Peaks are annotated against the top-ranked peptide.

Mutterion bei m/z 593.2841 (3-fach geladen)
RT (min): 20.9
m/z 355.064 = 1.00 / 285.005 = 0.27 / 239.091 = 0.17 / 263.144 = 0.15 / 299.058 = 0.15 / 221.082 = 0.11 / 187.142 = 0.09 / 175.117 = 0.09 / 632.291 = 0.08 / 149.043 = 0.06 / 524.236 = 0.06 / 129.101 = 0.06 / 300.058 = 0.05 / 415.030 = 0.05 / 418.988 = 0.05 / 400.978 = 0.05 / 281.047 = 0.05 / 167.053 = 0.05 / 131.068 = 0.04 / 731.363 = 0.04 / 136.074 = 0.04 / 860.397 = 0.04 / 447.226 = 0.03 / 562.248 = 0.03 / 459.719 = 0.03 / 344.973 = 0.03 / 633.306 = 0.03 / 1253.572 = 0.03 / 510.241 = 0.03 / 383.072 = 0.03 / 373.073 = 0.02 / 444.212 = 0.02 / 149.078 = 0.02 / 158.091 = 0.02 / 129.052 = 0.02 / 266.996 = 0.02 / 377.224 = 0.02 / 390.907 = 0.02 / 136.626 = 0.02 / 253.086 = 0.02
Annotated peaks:
175.12 y1 +R
444.21 y4 +GPD
632.29 y6 +ST
731.36 y7 +V
860.40 y8 +E
1253.57 y11 +TYE
263.14 b4++
459.72 b7++ +TYE
524.24 b8++ +E
158.09 y1-NH3
136.07 Imm-Y
Peptide matches:
1. RRPDTYEEVSTGPDR	high, 90%
Molecular formula: C73H116N24O28
Bonds covered: 6 of 14
Order not shown by the fragments: R1-D4, T5-E7, S10-T11, G12-D14

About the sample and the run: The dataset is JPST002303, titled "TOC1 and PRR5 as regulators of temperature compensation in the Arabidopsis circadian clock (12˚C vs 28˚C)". Biological source: Arabidopsis thaliana. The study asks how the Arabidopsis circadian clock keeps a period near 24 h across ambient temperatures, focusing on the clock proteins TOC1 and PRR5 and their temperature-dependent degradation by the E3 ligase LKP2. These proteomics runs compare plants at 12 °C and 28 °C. The peptides result from digestion with trypsin. The instrument in this experiment was Orbitrap Exploris 480; ions were fragmented by HCD.